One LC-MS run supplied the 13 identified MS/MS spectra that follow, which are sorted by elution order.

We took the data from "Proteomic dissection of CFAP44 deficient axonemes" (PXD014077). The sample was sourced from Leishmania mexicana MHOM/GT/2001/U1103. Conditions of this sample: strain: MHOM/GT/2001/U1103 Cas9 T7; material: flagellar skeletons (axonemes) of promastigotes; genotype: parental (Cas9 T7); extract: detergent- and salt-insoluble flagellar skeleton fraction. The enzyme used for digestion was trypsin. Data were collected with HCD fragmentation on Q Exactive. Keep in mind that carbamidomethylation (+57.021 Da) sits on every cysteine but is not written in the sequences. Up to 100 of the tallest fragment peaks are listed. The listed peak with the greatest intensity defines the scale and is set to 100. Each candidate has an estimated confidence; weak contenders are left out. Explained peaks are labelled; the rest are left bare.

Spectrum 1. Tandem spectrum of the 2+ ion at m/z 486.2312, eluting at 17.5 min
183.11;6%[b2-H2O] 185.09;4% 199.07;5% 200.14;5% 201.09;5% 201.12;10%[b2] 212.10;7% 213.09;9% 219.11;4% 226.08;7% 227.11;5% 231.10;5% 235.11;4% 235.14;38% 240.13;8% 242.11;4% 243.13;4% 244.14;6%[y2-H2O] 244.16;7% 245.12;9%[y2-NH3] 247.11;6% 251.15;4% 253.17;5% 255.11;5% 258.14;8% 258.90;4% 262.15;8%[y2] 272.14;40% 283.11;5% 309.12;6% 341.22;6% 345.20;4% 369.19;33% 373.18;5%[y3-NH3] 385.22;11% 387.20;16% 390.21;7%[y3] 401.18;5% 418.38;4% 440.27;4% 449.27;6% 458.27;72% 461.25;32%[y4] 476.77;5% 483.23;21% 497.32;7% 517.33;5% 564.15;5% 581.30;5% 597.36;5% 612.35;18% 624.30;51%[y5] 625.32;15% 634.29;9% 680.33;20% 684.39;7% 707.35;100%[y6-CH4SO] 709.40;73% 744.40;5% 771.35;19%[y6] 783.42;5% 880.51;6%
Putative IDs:
  TVM(ox)YAQSR, probability 90%

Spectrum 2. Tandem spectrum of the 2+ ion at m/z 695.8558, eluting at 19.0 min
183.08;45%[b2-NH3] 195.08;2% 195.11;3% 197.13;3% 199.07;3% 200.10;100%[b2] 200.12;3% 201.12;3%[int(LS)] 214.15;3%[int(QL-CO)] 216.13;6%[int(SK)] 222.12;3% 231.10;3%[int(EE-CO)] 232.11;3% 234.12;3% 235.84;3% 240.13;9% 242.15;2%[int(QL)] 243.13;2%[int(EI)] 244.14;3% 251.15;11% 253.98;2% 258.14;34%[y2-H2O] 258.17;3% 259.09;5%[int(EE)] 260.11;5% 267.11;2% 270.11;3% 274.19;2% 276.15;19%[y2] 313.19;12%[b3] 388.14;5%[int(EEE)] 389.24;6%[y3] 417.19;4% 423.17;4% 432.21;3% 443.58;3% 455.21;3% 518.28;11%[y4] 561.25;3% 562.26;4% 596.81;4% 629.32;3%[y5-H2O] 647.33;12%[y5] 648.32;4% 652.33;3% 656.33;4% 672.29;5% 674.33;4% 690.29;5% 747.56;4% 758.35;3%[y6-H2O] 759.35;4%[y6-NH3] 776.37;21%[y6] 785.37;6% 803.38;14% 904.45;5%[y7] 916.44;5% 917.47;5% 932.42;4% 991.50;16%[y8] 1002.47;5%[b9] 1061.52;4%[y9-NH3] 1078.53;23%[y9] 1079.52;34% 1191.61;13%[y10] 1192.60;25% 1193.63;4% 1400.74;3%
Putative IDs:
  AQLSSKEEEIEK, probability 99%

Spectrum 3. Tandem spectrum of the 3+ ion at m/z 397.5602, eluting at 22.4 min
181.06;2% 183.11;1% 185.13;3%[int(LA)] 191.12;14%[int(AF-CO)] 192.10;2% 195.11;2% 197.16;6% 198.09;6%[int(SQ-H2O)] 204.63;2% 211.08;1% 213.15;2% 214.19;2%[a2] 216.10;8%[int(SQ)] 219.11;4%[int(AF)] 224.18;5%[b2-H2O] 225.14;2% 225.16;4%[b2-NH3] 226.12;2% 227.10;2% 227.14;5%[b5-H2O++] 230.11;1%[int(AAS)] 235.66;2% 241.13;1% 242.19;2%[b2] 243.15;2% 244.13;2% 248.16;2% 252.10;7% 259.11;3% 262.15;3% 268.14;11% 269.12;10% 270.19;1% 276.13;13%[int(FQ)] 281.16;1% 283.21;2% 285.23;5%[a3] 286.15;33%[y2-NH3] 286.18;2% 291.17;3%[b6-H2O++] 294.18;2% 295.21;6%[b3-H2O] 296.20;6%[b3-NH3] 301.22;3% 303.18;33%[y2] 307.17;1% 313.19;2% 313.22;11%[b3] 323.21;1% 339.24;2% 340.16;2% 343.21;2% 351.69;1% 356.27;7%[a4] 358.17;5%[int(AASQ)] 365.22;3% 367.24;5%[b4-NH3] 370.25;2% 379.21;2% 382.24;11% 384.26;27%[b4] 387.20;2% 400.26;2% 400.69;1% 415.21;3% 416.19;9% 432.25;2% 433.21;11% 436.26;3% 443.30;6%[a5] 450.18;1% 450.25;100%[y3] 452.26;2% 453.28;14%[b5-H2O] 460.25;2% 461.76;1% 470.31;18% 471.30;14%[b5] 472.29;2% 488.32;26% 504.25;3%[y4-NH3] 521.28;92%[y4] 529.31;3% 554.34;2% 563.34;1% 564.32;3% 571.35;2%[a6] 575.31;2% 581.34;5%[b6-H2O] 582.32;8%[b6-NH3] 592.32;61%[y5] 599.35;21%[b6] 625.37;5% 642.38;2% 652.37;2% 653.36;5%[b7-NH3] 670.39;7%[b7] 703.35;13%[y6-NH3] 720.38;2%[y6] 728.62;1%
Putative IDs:
  KLAASQAAFQR, probability 99%

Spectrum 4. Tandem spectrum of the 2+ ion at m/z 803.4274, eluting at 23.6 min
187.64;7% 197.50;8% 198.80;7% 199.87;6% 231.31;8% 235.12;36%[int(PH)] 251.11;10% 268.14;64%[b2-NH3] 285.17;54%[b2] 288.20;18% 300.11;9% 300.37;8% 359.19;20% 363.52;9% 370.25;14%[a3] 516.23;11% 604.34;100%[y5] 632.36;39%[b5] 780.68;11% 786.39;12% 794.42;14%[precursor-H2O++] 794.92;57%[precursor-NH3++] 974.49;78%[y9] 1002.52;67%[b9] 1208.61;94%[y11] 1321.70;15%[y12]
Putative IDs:
  QRIPHPSADLTQSR, probability 90%

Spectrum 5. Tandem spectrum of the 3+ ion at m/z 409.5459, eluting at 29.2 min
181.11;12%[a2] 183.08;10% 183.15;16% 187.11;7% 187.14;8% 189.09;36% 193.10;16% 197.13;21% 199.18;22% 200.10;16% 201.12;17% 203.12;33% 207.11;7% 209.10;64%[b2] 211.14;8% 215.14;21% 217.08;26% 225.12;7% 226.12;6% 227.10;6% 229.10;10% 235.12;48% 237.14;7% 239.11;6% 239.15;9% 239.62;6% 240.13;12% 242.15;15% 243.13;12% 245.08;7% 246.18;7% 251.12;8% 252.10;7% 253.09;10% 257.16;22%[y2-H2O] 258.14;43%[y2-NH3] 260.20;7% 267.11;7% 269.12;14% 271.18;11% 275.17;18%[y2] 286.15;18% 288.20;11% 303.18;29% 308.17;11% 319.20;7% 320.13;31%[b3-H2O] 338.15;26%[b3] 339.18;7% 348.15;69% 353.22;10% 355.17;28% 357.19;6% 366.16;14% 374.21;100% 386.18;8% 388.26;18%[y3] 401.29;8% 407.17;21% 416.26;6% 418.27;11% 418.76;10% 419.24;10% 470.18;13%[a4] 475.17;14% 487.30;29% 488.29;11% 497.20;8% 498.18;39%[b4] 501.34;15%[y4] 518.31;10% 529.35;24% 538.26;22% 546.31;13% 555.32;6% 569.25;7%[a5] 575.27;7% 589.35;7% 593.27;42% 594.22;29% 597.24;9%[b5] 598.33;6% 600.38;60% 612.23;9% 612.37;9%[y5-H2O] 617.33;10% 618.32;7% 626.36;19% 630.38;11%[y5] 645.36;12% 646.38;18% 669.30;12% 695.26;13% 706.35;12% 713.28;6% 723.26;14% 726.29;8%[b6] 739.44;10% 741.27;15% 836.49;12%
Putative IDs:
  HAECVELLQK, probability 99%
Likely also present: HPMMDELAQR/3 at m/z 409.86, with b2 235.12, y2 303.18, b3 366.16, y3 374.21, y4 487.30, b4 497.20, b5 612.23, b6 741.27

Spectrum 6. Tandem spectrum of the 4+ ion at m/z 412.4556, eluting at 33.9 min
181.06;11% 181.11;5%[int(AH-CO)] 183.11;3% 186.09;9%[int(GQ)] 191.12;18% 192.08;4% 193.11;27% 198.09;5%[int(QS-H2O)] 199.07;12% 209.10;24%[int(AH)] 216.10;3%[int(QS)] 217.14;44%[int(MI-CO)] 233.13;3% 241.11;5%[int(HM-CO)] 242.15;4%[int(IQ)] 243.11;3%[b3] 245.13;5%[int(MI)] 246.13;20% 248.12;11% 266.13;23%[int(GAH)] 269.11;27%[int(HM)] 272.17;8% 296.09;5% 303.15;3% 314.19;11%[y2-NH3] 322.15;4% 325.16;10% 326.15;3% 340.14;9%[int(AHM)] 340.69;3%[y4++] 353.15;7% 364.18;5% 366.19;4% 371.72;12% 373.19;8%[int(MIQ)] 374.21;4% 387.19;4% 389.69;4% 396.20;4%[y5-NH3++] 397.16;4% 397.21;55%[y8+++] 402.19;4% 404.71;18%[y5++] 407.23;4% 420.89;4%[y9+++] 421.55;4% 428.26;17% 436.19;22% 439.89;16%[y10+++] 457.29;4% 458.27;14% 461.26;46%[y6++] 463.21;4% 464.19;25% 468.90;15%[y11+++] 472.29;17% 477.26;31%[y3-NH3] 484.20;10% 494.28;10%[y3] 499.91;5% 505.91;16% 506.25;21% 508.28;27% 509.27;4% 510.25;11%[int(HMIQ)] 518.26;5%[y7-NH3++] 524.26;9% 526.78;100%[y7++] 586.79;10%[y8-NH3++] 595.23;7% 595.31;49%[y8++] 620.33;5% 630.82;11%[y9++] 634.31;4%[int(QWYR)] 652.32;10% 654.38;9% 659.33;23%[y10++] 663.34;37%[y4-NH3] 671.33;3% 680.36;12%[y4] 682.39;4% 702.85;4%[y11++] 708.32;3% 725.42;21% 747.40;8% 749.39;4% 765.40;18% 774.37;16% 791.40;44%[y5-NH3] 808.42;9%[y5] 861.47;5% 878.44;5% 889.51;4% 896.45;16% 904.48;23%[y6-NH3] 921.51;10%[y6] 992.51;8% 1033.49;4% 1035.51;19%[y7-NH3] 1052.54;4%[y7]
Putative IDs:
  GGQSGAHMIQWYRR, probability 99%

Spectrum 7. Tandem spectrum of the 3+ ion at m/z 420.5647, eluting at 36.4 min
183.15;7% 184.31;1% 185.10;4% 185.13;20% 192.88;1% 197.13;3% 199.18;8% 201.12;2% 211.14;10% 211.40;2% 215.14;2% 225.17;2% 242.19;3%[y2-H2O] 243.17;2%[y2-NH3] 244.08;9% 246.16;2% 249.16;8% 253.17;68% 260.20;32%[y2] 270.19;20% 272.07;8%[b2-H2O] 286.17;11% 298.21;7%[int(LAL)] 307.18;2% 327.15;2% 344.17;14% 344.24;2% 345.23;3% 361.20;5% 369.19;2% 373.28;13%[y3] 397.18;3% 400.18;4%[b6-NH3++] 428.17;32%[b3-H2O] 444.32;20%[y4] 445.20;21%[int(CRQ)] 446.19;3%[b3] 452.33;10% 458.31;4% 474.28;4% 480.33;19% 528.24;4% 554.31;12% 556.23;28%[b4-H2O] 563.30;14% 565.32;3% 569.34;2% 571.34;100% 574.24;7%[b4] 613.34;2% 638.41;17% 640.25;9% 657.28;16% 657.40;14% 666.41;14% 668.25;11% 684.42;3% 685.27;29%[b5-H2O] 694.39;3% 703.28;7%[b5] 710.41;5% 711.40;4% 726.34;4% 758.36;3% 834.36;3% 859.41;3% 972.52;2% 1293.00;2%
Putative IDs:
  ECRQELALLK, probability 99%

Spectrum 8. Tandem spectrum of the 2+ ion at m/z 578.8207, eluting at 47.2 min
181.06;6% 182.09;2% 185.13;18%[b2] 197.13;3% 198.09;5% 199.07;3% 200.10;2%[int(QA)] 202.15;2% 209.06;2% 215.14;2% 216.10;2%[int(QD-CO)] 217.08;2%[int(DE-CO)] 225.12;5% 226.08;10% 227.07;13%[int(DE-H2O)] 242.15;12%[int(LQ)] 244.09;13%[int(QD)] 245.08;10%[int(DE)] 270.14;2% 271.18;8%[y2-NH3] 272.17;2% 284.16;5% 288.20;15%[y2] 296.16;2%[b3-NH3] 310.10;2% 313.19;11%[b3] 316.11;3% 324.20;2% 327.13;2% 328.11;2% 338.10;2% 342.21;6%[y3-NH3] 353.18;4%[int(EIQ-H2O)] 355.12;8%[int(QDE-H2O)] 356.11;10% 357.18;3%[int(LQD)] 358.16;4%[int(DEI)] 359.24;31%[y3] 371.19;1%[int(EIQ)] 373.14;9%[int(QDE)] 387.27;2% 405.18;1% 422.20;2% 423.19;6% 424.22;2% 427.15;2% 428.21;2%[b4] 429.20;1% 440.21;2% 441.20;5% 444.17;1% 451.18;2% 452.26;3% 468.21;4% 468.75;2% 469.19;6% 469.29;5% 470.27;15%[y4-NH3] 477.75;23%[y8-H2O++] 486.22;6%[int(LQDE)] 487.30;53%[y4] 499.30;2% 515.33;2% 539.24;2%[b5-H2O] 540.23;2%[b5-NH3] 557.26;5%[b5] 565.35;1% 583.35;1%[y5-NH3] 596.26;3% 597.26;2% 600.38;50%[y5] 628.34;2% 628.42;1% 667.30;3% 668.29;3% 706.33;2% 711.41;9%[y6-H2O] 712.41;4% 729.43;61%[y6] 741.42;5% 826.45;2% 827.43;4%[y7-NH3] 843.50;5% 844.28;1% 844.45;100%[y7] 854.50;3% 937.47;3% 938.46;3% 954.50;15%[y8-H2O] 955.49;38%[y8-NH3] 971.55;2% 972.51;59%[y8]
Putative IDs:
  ALQDEIQALR, probability 99%

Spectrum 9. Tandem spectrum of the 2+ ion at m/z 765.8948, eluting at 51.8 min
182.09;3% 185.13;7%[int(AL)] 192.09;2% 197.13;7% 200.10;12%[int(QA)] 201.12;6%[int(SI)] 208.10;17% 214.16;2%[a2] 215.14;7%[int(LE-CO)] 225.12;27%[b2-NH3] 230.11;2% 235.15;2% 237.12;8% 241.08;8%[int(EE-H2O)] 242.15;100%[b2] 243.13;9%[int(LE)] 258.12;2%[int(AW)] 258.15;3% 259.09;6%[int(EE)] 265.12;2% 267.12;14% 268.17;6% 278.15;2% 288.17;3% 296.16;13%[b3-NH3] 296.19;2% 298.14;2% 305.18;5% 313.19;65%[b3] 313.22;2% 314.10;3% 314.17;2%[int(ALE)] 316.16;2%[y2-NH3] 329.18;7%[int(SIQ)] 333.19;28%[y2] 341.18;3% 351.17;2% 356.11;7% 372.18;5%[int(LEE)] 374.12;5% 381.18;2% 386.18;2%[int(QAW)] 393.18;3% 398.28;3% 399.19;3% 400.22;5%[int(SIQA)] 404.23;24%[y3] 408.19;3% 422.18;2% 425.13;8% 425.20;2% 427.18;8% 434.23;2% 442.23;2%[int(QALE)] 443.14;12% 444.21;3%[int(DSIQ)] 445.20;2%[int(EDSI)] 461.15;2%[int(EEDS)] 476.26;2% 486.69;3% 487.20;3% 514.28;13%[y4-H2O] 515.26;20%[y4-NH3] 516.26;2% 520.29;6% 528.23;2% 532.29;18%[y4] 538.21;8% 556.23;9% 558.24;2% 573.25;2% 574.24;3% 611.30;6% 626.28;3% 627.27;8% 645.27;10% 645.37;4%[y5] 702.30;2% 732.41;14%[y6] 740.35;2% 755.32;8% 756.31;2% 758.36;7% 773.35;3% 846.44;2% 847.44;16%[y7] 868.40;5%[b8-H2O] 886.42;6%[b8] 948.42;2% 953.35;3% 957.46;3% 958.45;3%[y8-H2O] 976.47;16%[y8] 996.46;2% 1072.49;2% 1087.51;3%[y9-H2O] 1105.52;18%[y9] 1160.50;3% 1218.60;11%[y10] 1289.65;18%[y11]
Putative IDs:
  LQALEEDSIQAWK, probability 99%

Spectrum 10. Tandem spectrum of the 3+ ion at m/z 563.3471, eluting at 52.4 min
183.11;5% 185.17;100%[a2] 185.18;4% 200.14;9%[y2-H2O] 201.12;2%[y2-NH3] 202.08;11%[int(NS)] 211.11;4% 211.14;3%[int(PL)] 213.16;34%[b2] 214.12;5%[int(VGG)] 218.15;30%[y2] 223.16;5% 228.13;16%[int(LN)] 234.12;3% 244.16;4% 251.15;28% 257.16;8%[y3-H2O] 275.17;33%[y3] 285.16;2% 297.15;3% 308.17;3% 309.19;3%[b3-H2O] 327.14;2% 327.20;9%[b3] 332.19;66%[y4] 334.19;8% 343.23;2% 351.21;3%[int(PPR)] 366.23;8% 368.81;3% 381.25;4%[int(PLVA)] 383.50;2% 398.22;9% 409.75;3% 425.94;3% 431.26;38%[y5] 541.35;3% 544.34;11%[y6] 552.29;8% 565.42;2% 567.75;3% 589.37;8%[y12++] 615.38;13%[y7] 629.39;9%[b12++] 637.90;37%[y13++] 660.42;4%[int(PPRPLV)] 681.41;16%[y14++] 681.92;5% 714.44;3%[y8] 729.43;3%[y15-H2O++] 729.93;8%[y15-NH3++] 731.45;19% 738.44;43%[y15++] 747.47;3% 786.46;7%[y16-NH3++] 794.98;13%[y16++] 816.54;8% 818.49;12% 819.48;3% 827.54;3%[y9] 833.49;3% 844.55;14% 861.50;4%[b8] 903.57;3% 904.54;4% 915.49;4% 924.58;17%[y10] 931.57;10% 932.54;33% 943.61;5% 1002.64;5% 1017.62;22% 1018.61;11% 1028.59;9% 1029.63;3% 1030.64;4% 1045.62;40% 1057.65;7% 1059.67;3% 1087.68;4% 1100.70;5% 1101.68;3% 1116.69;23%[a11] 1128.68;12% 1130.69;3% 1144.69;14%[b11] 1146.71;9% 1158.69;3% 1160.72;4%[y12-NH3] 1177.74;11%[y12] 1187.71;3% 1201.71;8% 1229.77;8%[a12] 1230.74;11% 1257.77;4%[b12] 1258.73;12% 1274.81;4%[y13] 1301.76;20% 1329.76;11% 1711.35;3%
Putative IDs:
  VLNSPPRPLVAIVGGAK, probability 99%

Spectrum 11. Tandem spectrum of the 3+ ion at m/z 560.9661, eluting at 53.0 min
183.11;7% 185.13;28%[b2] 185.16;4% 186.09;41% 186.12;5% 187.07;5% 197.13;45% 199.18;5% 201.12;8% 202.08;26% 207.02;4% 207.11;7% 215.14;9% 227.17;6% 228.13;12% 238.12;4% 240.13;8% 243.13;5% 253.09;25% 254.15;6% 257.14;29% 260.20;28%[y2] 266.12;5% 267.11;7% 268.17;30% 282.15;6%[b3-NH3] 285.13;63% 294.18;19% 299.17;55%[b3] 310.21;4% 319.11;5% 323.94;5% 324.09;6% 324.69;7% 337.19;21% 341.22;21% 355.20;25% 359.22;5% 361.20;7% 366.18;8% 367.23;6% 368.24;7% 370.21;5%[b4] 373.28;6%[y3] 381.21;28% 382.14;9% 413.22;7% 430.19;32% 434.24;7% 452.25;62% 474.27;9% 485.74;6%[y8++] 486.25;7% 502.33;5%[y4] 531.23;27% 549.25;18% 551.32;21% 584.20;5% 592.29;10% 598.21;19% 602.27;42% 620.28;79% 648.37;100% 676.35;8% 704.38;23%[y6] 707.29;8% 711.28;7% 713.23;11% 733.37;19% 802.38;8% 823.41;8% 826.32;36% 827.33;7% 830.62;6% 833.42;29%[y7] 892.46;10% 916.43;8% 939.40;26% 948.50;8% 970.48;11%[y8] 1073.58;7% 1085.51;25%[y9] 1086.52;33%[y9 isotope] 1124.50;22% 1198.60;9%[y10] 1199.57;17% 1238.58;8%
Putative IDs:
  ALNAIIDHESDELLK, probability 99%
Likely also present: HFYTAISNVPVASFK/3 at m/z 560.96, with b2 285.13, y2 294.18, y3 381.21, y4 452.25, b4 549.25, y5 551.32, b5 620.28, y6 648.37, b6 733.37

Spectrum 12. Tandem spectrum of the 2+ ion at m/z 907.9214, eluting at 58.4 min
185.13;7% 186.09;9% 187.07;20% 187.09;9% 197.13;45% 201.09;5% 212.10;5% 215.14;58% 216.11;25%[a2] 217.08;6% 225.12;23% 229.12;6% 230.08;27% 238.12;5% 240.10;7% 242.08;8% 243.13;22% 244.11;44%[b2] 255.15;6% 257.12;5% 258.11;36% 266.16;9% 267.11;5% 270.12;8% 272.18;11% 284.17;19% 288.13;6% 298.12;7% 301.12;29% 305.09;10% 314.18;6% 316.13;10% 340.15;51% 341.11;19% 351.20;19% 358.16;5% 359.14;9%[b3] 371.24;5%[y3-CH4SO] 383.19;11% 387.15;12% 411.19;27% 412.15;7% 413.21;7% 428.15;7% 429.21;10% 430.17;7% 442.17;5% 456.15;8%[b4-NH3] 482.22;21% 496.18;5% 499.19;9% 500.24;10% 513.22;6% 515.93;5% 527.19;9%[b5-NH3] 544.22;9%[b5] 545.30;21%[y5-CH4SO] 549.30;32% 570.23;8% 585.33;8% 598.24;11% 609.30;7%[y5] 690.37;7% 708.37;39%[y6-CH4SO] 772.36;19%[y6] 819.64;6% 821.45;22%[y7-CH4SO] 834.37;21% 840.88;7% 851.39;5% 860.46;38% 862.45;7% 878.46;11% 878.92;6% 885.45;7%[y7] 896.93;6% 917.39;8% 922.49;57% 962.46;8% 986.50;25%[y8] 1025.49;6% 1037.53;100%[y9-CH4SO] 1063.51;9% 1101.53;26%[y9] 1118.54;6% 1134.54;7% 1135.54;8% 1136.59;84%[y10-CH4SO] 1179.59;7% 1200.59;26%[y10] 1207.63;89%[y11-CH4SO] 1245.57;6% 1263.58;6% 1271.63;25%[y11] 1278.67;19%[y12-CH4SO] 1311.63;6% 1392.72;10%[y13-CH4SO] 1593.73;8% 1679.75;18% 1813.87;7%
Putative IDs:
  GWDNAAVDTIYSSM(ox)LR, probability 90%
Likely also present: EIDAALEWLSSNQEATKEEYEHK/3 at m/z 907.43, with b2 243.13, y2 284.17, b3 358.16, b5 500.24, y6 834.37, y7 962.46, y8 1063.51, y9 1134.54, y10 1263.58, y14 1679.75

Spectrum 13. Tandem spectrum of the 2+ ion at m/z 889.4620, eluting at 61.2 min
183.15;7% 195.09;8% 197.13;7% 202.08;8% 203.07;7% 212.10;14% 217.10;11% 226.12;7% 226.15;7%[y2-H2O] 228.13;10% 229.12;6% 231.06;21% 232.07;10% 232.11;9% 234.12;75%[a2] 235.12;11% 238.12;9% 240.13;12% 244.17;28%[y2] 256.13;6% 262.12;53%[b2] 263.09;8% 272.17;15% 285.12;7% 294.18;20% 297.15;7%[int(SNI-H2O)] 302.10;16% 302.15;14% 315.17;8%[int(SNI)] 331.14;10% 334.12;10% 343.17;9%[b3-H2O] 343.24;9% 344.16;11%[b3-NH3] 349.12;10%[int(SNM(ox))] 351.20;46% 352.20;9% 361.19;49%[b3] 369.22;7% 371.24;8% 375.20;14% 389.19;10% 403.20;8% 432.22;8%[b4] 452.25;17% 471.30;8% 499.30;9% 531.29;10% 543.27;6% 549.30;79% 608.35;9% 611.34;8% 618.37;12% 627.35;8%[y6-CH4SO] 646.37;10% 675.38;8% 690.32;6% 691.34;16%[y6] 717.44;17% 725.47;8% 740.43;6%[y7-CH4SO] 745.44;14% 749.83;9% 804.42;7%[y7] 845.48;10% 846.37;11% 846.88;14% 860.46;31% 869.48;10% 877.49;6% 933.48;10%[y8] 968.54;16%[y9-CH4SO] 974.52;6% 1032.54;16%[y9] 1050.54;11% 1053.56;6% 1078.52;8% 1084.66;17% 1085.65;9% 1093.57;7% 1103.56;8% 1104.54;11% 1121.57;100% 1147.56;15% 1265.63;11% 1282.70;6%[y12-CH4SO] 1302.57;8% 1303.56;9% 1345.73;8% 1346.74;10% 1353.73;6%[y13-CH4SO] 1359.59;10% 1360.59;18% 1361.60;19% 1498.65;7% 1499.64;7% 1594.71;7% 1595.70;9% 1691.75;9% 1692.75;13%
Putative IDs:
  NFVASNIVEISNM(ox)VPK, probability 99%